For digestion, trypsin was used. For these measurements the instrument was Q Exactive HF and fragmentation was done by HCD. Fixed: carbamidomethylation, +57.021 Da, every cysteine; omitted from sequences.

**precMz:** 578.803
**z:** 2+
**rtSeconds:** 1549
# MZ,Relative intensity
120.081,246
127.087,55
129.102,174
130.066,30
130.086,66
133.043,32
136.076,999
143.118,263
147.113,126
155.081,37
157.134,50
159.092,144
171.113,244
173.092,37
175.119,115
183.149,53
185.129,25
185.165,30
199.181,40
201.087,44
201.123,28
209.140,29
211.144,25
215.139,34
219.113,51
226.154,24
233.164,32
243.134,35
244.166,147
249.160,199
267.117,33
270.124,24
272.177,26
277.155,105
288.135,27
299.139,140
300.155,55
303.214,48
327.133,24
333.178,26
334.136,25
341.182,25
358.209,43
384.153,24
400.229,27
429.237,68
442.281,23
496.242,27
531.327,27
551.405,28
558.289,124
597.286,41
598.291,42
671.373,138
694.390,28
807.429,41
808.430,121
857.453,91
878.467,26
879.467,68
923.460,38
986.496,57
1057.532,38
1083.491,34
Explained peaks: 147.113 -> y1 | 244.166 -> y2 | 358.209 -> y3 | 558.289 -> y5 | 671.373 -> y6 | 857.453 -> y7 | 986.496 -> y8 | 1057.532 -> y9 | 171.113 -> b2 | 300.155 -> b3 | 129.102 -> y1-H2O | 130.086 -> y1-NH3 | 226.154 -> y2-H2O | 341.182 -> y3-NH3 | 143.118 -> a2 | 159.092 -> imm. W
Peptide: VAEWLEANPK (prob. 99%)
PTMs: none | Monoisotopic mass: 1155.5924 Da | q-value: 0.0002 | Neutral mass: 1155.591 Da | Order not fixed by the main ion series: E6-A7